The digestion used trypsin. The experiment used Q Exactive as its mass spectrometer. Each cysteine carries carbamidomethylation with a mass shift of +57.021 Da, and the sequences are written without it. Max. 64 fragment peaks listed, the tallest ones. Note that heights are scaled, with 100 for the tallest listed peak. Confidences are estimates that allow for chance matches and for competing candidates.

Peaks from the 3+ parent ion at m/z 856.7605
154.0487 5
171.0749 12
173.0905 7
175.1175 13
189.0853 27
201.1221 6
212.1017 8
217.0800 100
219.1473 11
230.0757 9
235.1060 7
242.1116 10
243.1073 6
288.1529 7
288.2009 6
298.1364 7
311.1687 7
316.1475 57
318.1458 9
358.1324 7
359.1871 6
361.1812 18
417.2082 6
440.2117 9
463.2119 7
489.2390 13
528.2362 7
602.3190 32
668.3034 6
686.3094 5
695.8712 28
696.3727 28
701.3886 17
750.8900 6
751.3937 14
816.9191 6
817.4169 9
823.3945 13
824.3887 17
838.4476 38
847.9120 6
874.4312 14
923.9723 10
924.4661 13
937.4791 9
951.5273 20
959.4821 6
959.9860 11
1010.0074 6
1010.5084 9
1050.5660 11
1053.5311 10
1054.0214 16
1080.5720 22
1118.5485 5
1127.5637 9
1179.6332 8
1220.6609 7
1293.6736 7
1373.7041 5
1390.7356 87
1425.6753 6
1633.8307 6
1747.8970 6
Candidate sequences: {"SEVFSTAVDNQPNVEIHVLQGER": 0.99}
Mods: none
Elemental formula: C110H174N32O39
Precursor error: -0.7 ppm
Backbone bonds with an ion: 19 of 22
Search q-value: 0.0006
Observed mass: 2567.260 Da
Stretches of unproven order: S1-E2, N10-Q11, G21-E22
Fragment assignments: int(TA) (173.0905); y1 (175.1175); a2 (189.0853); int(PN) (212.1017); b2 (217.0800); int(DN) (230.0757); int(FS) (235.1060); int(NQ) (243.1073); a3 (288.1529); b3-H2O (298.1364); int(PNV) (311.1687); b3 (316.1475); int(DNQ) (358.1324); int(STAV) (359.1871); y3 (361.1812); int(PNVE) (440.2117); b4 (463.2119); y4 (489.2390); y5 (602.3190); y12^2 (695.8712); y12^2 M+1 (696.3727); y6 (701.3886); y13-H2O^2 (750.8900); y13-NH3^2 (751.3937); y14^2 (816.9191); y14^2 M+1 (817.4169); y7 (838.4476); y15^2 (874.4312); y16^2 (923.9723); y16^2 M+1 (924.4661); y8 (951.5273); y17^2 (959.4821); y17^2 M+1 (959.9860); y18^2 (1010.0074); y18^2 M+1 (1010.5084); y19^2 (1053.5311); y9 (1080.5720); y20-NH3^2 (1118.5485); y10 (1179.6332); y11 (1293.6736); y12-NH3 (1373.7041); y12 (1390.7356)